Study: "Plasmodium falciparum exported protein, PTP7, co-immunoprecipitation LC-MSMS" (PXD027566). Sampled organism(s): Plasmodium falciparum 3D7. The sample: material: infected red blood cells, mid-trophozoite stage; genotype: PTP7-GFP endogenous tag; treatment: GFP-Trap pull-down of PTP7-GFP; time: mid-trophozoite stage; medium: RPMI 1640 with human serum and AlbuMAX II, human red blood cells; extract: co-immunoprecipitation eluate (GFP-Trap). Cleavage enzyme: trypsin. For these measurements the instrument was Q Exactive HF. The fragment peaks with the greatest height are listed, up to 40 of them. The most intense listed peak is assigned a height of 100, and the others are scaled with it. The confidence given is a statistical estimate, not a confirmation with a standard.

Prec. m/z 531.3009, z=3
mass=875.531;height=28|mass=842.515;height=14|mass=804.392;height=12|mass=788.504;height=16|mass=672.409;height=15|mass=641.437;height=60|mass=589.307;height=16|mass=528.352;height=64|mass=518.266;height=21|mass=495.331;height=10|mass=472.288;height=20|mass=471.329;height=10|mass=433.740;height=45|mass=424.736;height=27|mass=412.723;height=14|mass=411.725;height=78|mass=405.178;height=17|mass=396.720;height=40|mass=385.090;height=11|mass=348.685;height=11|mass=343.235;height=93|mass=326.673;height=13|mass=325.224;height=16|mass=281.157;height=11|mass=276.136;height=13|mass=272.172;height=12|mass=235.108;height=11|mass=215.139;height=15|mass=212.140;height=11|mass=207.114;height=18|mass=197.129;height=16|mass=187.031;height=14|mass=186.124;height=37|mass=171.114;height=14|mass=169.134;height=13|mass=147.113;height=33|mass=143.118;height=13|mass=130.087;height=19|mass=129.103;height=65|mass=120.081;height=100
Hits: {"M(+15.99)KEIAQSFLGKPVK": "confident, 99%"}
Mods: oxidation on M1; Intensity explained: 67%; Backbone bonds with an ion: 11 of 13; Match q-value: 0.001; Source protein: Endoplasmic reticulum chaperone BIP (PF3D7_0917900, Q8I2X4); Taxon: Plasmodium falciparum; Measured neutral mass: 1590.881 Da; Order not fixed by the main ion series: M1-K2, P12-V13
Labelled peaks: [(120.08, "Imm-F"), (129.10, "y1-H2O"), (130.09, "y1-NH3"), (143.12, "LG-CO internal"), (147.11, "y1"), (169.13, "PV-CO internal"), (171.11, "LG internal"), (186.12, "GK internal"), (197.13, "PV internal"), (207.11, "SF-CO internal"), (212.14, "b2-CH4SO"), (235.11, "SF internal"), (276.14, "b2"), (325.22, "y3-H2O"), (343.24, "y3"), (405.18, "b3"), (471.33, "y4"), (518.27, "b4"), (528.35, "y5"), (589.31, "b5"), (641.44, "y6"), (788.50, "y7"), (804.39, "b7"), (875.53, "y8")]